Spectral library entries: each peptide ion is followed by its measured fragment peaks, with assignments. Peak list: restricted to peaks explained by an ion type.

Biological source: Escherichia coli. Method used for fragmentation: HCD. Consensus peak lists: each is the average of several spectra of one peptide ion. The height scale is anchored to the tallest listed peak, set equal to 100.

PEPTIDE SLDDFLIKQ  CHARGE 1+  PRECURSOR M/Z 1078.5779
	84.081 27 <K-NH3 immonium>
	86.097 21 <L/I immonium>
	120.081 19 <F immonium>
	147.076 21 <y(1)>
	201.123 22 <b(2)>
	233.164 3 <int FL-CO>
	242.186 34 <int IK>
	261.160 16 <int FL>
	263.103 15 <int DF>
	275.171 100 <y(2)>
	316.150 10 <b(3)>
	344.145 4 <int LDD>
	374.244 3 <int FLI>
	376.186 22 <int DFL>
	378.129 25 <int DDF>
	388.255 32 <y(3)>
	413.166 16 <b(4)-H2O>
	431.177 34 <b(4)>
	501.339 12 <y(4)>
	550.252 24 <a(5)>
	560.234 50 <b(5)-H2O>
	578.245 53 <b(5)>
	648.404 7 <y(5)>
	663.334 17 <a(6)>
	673.319 35 <b(6)-H2O>
	691.329 47 <b(6)>
	786.398 5 <b(7)-H2O>
	804.408 7 <b(7)>
Probability: 0.99

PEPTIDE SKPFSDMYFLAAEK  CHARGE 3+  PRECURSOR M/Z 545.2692
	115.087 5 <int AA-CO>
	120.081 83 <F immonium>
	129.102 67 <y(1)-H2O>
	130.086 14 <y(1)-NH3>
	136.076 100 <Y immonium>
	143.081 5 <int AA>
	147.113 28 <y(1)>
	157.134 9 <int LA-CO>
	185.128 11 <int LA>
	199.108 4 <b(2)-NH3>
	201.087 4 <int AE>
	216.134 9 <b(2)>
	217.134 13 <int PF-CO>
	233.165 13 <int FL-CO>
	245.129 9 <int PF>
	256.165 3 <int LAA>
	258.144 16 <y(2)-H2O>
	261.159 8 <int FL>
	276.155 11 <y(2)>
	283.143 7 <int YF-CO>
	311.138 4 <int YF>
	332.160 6 <int PFS>
	332.197 6 <int FLA>
	347.192 17 <y(3)>
	418.229 34 <y(4)>
	447.187 24 <int PFSD>
	531.315 29 <y(5)>
	578.228 7 <int PFSDM>
	662.313 12 <b(6)>
	678.383 34 <y(6)>
	793.353 11 <b(7)>
	841.445 12 <y(7)>
	956.420 6 <b(8)>
Probability: 0.99

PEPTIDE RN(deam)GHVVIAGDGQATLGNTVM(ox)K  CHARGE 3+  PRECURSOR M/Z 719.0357
	101.071 16 <Q immonium>
	110.071 27 <H immonium>
	129.102 30 <y(1)-H2O>
	130.087 14 <y(1)-NH3>
	143.118 14 <int LG-CO>
	147.113 26 <y(1)>
	157.134 11 <int IA-CO>
	171.113 18 <int LG>
	173.093 8 <int AT>
	185.129 10 <int IA>
	186.088 11 <int GQ>
	187.145 11 <int TL-CO>
	197.129 14 <int TL-H2O>
	200.104 9 <int QA>
	201.124 9 <int TV>
	215.139 13 <int TL>
	230.151 11 <y(2)-CH4SO>
	233.612 36 <b(4)^2>
	242.150 17 <int IAG>
	272.136 47 <b(2)>
	273.120 9 <int GNT>
	283.146 98 <b(5)^2>
	294.149 34 <y(2)>
	332.680 81 <b(6)^2>
	389.222 23 <b(7)^2>
	393.219 11 <y(3)>
	424.742 10 <b(8)^2>
	466.216 100 <b(4)>
	494.267 9 <y(4)>
	510.767 10 <b(10)^2>
	537.291 20 <a(5)>
	539.279 9 <b(11)^2>
	565.285 55 <b(5)>
	601.333 24 <y(6)-CH4SO>
	636.359 24 <a(6)>
	664.354 55 <b(6)>
	665.339 30 <y(6)>
	714.418 13 <y(7)-CH4SO>
	749.444 14 <a(7)>
	777.438 21 <b(7)>
	778.425 15 <y(7)>
	815.466 15 <y(8)-CH4SO>
	820.484 8 <a(8)>
	848.478 13 <b(8)>
	879.467 13 <y(8)>
	886.504 13 <y(9)-CH4SO>
	950.501 10 <y(9)>
	1020.525 12 <b(10)>
	1077.552 13 <b(11)>
Probability: 0.99

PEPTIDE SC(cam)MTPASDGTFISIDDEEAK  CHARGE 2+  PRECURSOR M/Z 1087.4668
	104.053 17 <M immonium>
	120.080 9 <F immonium>
	129.102 13 <y(1)-H2O>
	147.113 18 <y(1)>
	200.138 7 <y(2)-H2O>
	218.149 13 <y(2)>
	220.074 17 <a(2)>
	248.070 100 <b(2)>
	256.129 11 <int PAS>
	329.181 7 <y(3)-H2O>
	371.156 14 <int PASD>
	379.111 13 <b(3)>
	476.238 9 <y(4)>
	480.157 8 <b(4)>
	591.261 13 <y(5)>
	689.265 7 <y(6)-NH3>
	706.290 17 <y(6)>
	819.377 11 <y(7)>
	906.404 35 <y(8)>
	1019.492 9 <y(9)>
	1166.557 9 <y(10)>
	1324.629 7 <y(12)>
	1694.789 8 <y(16)>
Probability: 0.99

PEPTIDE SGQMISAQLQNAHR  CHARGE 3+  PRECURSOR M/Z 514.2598
	110.071 21 <H immonium>
	112.087 5 <R-NH3 immonium>
	117.066 38 <a(2)>
	131.081 25 <int SA-CO>
	141.066 7 <int SA-H2O>
	145.061 85 <b(2)>
	158.092 9 <y(1)-NH3>
	159.076 36 <int SA>
	173.128 14 <int IS-CO>
	175.119 100 <y(1)>
	183.113 14 <int IS-H2O>
	200.103 21 <int AQ>
	201.123 24 <int IS>
	217.137 82 <int MI-CO>
	245.132 23 <int MI>
	255.109 8 <b(3)-H2O>
	256.093 7 <b(3)-NH3>
	260.106 7 <int QM>
	273.119 93 <b(3)>
	287.135 29 <int SAQ>
	312.177 38 <y(2)>
	317.128 7 <int GQM>
	332.164 7 <int MIS>
	369.704 9 <y(6)^2>
	383.214 31 <y(3)>
	404.160 18 <b(4)>
	425.223 26 <y(7)-NH3^2>
	469.251 24 <y(8)^2>
	497.259 73 <y(4)>
	504.256 16 <y(9)-NH3^2>
	569.310 22 <y(10)^2>
	608.291 18 <y(5)-NH3>
	625.316 92 <y(5)>
	634.828 13 <y(11)^2>
	721.376 8 <y(6)-NH3>
	738.400 89 <y(6)>
	849.432 12 <y(7)-NH3>
	866.458 39 <y(7)>
	937.496 22 <y(8)>
	1007.503 9 <y(9)-NH3>
	1024.527 62 <y(9)>
Probability: 0.99

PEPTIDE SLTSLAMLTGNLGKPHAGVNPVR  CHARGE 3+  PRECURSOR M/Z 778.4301
	171.077 8 <int TS-H2O>
	173.129 57 <a(2)>
	175.120 24 <y(1)>
	185.129 7 <int LA>
	186.125 8 <y(3)^2>
	189.087 6 <int TS>
	201.124 44 <b(2)>
	203.085 7 <int AM>
	215.140 7 <int LT>
	273.120 7 <int TGN>
	284.162 18 <b(3)-H2O>
	371.194 24 <b(4)-H2O>
	371.242 8 <y(3)>
	373.209 7 <int TSLA>
	389.204 6 <b(4)>
	473.767 10 <y(9)^2>
	484.278 14 <b(5)-H2O>
	555.317 13 <b(6)-H2O>
	566.325 8 <y(11)^2>
	573.325 8 <b(6)>
	641.375 13 <y(6)>
	679.883 7 <y(13)^2>
	686.356 6 <b(7)-H2O>
	708.400 28 <y(14)^2>
	712.410 19 <y(7)>
	750.409 10 <y(15)-NH3^2>
	758.924 51 <y(15)^2>
	815.466 45 <y(16)^2>
	849.464 13 <y(8)>
	880.986 51 <y(17)^2>
	907.994 8 <y(18)-NH3^2>
	916.505 68 <y(18)^2>
	946.525 100 <y(9)>
	973.046 14 <y(19)^2>
	1016.564 19 <y(20)^2>
	1067.087 19 <y(21)^2>
	1131.640 22 <y(11)>
Probability: 0.99